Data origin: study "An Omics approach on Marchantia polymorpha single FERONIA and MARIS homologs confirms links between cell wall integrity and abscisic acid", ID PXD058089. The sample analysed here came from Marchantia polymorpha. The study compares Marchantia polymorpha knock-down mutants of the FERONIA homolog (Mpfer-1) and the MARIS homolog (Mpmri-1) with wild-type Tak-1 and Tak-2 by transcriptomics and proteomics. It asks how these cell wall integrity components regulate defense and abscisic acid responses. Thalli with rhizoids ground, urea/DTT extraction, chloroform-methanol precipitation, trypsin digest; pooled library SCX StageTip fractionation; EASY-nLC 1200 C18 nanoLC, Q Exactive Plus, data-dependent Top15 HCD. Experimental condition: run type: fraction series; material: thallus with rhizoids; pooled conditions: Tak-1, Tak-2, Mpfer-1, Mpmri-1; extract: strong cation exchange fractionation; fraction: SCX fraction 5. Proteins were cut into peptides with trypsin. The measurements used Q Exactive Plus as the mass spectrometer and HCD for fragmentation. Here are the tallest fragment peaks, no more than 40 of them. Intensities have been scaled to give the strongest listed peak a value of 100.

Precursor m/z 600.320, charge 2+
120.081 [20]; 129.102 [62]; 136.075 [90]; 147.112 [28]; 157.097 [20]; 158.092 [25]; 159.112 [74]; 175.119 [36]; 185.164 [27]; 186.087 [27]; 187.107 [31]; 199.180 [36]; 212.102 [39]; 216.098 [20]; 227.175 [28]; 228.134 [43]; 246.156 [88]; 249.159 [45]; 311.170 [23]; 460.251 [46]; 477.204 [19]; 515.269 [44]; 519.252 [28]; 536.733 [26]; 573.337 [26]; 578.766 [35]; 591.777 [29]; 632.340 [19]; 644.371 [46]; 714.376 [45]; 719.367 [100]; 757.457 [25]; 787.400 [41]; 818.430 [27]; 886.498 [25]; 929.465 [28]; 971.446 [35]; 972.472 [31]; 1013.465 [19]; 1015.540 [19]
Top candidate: IGPNVSISAN[Deamidated]AR - 0.98
Matched intensity: 26%
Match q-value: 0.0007
Order not shown by the fragments: I1-G2, P3-N4, S8-N10
Assigned peaks: 719.367 is y_7; 246.156 is y_2; 515.269 is y_10^2; 175.119 is y_1; 519.252 is y_5; 818.430 is y_8; 158.092 is y_1-NH3; 311.170 is internal PNV; 632.340 is y_6